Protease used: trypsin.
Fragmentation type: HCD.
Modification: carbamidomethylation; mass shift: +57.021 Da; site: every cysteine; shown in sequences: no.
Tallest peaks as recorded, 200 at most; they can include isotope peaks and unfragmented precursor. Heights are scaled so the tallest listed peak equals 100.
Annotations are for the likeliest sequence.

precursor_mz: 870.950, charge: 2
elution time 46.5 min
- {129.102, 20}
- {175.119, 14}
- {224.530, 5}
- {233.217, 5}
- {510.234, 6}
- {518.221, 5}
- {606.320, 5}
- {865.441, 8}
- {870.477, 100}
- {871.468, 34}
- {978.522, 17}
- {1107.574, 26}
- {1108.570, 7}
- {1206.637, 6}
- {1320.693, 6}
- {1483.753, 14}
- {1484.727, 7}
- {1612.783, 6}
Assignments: 1107.574 is y9 | 978.522 is y8 | 1483.753 is y12 | 175.119 is y1 | 865.441 is y7 | 1108.570 is y9 M+1 | 1612.783 is y13 | 510.234 is y4 | 1320.693 is y11 | 1206.637 is y10 | 518.221 is b4-NH3
Leading candidate: KEYNVEIEILGYDR [99%]
Elemental formula: C78H121N19O26 | Share of listed intensity explained: 40% | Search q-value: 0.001 | Organism: Bacillus subtilis | Precursor neutral mass: 1739.885 Da